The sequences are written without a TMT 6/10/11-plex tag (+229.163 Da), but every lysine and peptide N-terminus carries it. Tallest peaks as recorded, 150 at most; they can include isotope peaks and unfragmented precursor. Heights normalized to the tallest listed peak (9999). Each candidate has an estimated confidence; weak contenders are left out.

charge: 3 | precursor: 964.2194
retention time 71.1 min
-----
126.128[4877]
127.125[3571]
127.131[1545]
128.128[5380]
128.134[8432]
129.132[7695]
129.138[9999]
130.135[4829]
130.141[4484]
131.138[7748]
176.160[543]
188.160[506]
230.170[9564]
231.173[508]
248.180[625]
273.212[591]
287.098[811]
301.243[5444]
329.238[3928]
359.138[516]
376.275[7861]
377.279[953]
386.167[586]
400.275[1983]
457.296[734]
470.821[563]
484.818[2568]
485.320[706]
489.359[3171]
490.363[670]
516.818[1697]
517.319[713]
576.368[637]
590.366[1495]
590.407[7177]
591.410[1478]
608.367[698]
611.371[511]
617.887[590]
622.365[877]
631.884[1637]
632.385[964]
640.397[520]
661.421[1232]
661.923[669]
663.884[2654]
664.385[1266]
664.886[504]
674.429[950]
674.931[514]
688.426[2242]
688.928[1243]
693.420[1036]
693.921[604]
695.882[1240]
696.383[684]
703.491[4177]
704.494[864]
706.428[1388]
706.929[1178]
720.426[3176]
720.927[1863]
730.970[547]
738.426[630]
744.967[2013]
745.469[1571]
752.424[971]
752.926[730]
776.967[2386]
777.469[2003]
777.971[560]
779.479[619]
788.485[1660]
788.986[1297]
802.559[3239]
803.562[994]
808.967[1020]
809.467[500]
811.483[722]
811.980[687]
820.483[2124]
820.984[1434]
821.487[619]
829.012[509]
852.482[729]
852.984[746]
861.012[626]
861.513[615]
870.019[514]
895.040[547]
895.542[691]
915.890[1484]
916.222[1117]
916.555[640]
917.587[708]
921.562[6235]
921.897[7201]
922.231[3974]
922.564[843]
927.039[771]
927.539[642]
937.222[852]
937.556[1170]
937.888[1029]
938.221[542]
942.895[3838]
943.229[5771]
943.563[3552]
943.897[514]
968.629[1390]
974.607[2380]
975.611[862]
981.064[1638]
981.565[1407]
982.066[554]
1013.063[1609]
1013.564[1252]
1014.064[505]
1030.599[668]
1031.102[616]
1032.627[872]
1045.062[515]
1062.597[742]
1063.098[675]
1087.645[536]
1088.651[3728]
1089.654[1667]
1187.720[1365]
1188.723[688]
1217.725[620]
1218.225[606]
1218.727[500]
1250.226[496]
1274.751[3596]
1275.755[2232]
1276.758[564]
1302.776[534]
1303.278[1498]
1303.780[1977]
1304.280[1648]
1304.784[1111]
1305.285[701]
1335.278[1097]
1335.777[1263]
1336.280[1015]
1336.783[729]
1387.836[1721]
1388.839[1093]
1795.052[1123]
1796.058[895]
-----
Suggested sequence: VAGM[Oxidation]AKPNM[Oxidation]IISVNGDVITIK
How sure: 99%
Modified residues: oxidation on M4 and oxidation on M9 | Elemental formula: C119[13C]12H227N28[15N]3O36S2 | Calculated monoisotopic mass: 2889.6640 Da | Precursor error: -9.6 ppm | Bond coverage: 17 of 20 | Protein's organism: Equus caballus
Matched peaks:
reporter ion	129.138
whole tag	230.170
reporter ion	128.134
y1	376.275
reporter ion	131.138
reporter ion	129.132
y3	590.407
p-CH4SO^3 isotope	943.229
a1	301.243
reporter ion	128.128
reporter ion	126.128
reporter ion	130.135
reporter ion	130.141
y4	703.491
b1	329.238
p-CH4SO^3	942.895
y8	1088.651
y10	1274.751
reporter ion	127.125
p-CH4SO^3 2nd isotope	943.563
y5	802.559
y2	489.359
y7	974.607
y10 isotope	1275.755
b2	400.275
y11	1387.836
b6^2	516.818
y8 isotope	1089.654
reporter ion	127.131
y3 isotope	591.410
b6-CH4SO	968.629
y9	1187.720
b9^2	695.882
y15-CH4SO	1795.052
y11 isotope	1388.839
b11^2	808.967
y5 isotope	803.562
b10^2	752.424
y1 isotope	377.279
y15-CH4SO isotope	1796.058
b8^2	622.365
b6	1032.627
y4 isotope	704.494
y7 isotope	975.611
NGD internal	287.098
b12^2 isotope	852.984
b3	457.296
b10^2 isotope	752.926
b12^2	852.482
b6^2 isotope	517.319
y6	917.587
y9 isotope	1188.723
b9^2 isotope	696.383
y2 isotope	490.363
VNGD internal	386.167
y10 2nd isotope	1276.758
AKPN internal	640.397
PNM[Oxidation] internal	359.138
b16^2	1045.062
p-CH4SO^3 3rd isotope	943.897
b5-CH4SO	611.371
whole tag isotope	231.173
b11^2 isotope	809.467

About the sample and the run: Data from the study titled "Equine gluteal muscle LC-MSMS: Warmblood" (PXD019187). The sample material stems from Equus caballus. The sample: strain: Warmblood; material: gluteus medius muscle; mixed groups: myofibrillar myopathy and control horses in one TMT10 set; extract: RIPA buffer protein extract, tryptic peptides. Proteolytic enzyme: trypsin. Spectra were acquired on Q Exactive HF.